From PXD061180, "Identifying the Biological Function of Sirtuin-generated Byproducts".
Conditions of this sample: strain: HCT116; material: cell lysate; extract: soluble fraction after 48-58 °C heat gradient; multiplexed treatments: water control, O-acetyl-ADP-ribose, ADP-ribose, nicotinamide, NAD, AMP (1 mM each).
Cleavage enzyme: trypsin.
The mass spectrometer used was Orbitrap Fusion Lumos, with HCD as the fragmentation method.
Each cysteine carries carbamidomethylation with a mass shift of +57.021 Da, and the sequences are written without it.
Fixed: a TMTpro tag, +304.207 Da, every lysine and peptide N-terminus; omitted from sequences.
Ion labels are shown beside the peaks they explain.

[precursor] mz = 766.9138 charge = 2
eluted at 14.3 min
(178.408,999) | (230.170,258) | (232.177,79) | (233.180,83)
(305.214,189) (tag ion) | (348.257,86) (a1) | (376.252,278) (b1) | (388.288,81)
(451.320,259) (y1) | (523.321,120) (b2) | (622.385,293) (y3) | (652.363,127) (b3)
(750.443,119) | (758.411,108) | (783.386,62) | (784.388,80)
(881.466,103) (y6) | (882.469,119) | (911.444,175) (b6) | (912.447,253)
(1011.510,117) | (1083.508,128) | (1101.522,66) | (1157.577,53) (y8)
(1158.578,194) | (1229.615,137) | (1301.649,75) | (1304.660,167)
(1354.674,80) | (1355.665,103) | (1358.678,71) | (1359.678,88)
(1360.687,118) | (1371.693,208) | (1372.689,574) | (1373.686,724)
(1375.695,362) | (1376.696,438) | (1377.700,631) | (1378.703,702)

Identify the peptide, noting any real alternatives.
{"AFEGSDGNK": "very strong, 98%"}

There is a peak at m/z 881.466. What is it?
The ion y6 gives the peak at m/z 881.466; it corresponds to the last 6 residues (GSDGNK), charge 1+.

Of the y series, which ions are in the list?
y1, y3, y6 and y8.

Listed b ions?
b1, b2, b3 and b6.